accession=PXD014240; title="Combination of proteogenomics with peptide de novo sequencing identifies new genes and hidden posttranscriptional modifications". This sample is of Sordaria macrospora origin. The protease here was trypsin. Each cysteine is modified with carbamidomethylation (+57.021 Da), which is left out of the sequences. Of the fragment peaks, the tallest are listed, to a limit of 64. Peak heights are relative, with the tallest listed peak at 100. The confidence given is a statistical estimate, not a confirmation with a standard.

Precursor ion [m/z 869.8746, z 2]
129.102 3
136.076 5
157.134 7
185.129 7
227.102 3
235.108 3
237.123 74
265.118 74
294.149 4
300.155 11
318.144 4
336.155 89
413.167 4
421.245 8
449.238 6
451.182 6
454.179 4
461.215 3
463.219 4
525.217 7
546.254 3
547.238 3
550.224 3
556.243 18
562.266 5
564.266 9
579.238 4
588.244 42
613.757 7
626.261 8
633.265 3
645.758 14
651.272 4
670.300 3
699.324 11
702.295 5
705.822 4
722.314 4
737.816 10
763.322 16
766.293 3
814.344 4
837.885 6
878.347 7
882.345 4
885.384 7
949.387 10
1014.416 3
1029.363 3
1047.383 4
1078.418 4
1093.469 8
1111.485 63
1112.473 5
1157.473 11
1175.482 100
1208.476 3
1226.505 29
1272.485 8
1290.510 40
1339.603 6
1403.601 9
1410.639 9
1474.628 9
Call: TYAIDPEADHTACM(ox)K (confidence 99%)
PTMs: oxidation on M14
Chemical formula: C72H111N19O27S2
Monoisotopic mass: 1737.7338 Da
Error: +0.5 ppm
Cleavages seen: 11 of 14
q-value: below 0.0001
Taxon: Sordaria macrospora
Stretches of unproven order: T1-Y2, P6-E7, M14-K15
Interpreted peaks: y10+ at 1175.482; b3+ at 336.155; a2+ at 237.123; b2+ at 265.118; y10-CH4SO+ at 1111.485; y10++ at 588.244; y11+ at 1290.510; y11-CH4SO+ at 1226.505; y10-CH4SO++ at 556.243; y6+ at 763.322; y11++ at 645.758; y10-H2O+ at 1157.473; y6-CH4SO+ at 699.324; internal AID at 300.155; y13++ at 737.816; y8+ at 949.387; y13-CH4SO+ at 1410.639; b5+ at 564.266; y13+ at 1474.628; y12+ at 1403.601; a4+ at 421.245; y5+ at 626.261; y7+ at 878.347; y8-CH4SO+ at 885.384; internal AI-CO at 157.134; internal AI at 185.129; y11-CH4SO++ at 613.757; y4+ at 525.217; y12-CH4SO+ at 1339.603; b4+ at 449.238; y12++ at 702.295; Y immonium at 136.076; y5-CH4SO+ at 562.266; y13-CH4SO++ at 705.822; internal DPEA at 413.167; y10-H2O++ at 579.238; internal YAID at 463.219; y3+ at 454.179; internal PEADHT at 651.272; b3-H2O+ at 318.144; y2+ at 294.149; internal PE at 227.102; y1-H2O+ at 129.102; internal YA at 235.108; y4-CH4SO+ at 461.215; internal PEADH at 550.224; b5-H2O+ at 546.254; y12-CH4SO++ at 670.300